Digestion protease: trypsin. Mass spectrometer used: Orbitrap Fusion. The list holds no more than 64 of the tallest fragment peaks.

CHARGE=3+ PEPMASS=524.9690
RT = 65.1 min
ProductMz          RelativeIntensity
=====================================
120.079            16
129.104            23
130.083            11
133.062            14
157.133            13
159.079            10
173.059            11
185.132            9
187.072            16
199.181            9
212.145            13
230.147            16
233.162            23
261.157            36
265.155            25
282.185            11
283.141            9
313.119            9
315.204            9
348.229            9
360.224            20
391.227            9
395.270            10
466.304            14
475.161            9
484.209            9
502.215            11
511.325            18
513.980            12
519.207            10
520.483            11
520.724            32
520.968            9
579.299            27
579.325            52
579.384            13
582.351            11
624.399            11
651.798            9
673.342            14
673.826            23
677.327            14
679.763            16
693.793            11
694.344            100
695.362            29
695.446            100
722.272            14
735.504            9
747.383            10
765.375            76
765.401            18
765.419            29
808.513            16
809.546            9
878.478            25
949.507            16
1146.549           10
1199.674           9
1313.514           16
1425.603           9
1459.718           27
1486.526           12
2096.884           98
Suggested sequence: TKPAILALADGSIFR
Chance of being right: 0.99
Mods: none
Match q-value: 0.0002
Ion assignments:
  694.344 y6
  695.446 b7
  579.325 y5
  878.478 y8
  511.325 b5
  765.401 y7
  120.079 imm. F
  230.147 b2
  949.507 y9
  466.304 internal PAILA
  677.327 y6-NH3
  579.384 internal PAILAL
  624.399 b6
  747.383 y7-H2O
  348.229 b7++